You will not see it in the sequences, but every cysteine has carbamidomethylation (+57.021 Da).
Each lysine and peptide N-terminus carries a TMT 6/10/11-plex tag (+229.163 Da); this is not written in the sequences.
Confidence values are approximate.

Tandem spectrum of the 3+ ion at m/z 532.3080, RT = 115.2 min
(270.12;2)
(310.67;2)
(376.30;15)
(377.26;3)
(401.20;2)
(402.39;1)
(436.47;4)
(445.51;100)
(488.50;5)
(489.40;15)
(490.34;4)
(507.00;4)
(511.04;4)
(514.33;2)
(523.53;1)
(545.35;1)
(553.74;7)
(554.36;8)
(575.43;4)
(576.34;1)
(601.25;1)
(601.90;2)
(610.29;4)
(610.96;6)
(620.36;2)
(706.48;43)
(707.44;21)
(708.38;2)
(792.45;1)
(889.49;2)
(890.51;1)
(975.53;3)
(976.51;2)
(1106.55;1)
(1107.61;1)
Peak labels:
  376.30 y1 +K
  489.40 y2 +I
  889.49 y6
  445.51 y6++
  377.26 b1 +M(ox)
  490.34 b2 +L
  706.48 b4 +ES
  890.51 b6 +AL
  1106.55 b8 +TD
  436.47 y6-H2O++
  707.44 b4 isotope
Peptide call: M(ox)LESALTDIK
Match probability: 0.95
Calculated monoisotopic mass: 1593.9053 Da
Error: -2.0 ppm
Bonds covered: 6 of 9
Taxon: Homo sapiens
Observed mass: 1593.902 Da
Peptide ends: one end was not made by the enzyme
Order not shown by the fragments: E3-S4, A5-L6, T7-D8

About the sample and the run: Species of origin: Homo sapiens. The sample: fraction: 5. Cleavage enzyme: trypsin. Note that the data were acquired on Orbitrap Fusion Lumos with CID fragmentation. MS2 resolution: low (0.5 m/z tolerance).